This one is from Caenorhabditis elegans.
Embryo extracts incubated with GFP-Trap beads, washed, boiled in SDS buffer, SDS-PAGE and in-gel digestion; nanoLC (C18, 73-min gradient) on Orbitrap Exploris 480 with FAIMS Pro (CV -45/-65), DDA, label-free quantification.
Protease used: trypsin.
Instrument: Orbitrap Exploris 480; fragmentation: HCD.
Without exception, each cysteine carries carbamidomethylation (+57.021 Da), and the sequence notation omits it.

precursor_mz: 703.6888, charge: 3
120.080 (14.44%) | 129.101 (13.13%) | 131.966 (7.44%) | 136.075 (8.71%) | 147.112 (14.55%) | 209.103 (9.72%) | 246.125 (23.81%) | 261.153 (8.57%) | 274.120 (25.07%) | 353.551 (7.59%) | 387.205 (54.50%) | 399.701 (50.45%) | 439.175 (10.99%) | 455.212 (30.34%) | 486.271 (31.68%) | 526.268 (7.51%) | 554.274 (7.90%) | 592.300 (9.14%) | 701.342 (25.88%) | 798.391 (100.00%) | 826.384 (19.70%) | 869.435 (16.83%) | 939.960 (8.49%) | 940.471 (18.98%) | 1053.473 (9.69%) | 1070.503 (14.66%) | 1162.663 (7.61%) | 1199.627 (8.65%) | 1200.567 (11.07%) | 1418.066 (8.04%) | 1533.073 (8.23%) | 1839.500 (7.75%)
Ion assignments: y1 +K = 147.112, y2 +N = 261.153, y6 = 701.342, y7 +P = 798.391, y7^2 = 399.701, y8 +A = 869.435, y10 +SN = 1070.503, b2 +CL = 274.120, b3 +L = 387.205, b4 +V = 486.271, b8 = 940.471, y1-18 = 129.101, y10-17 = 1053.473, a2 = 246.125, int(PLED) = 455.212
Match: CLLVPLEDVSNAPPEDVNK (very high)
Elemental formula: C91H149N23O32S; Calculated monoisotopic mass: 2108.0460 Da; Precursor error: -0.7 ppm; From protein: E3 ubiquitin-protein ligase bre-1 (rfp-1, P34537); Residues: 509-527; Protein's organism: Caenorhabditis elegans; Residues the ladder does not order: C1-L2, P5-D8, S10-N11, P14-V17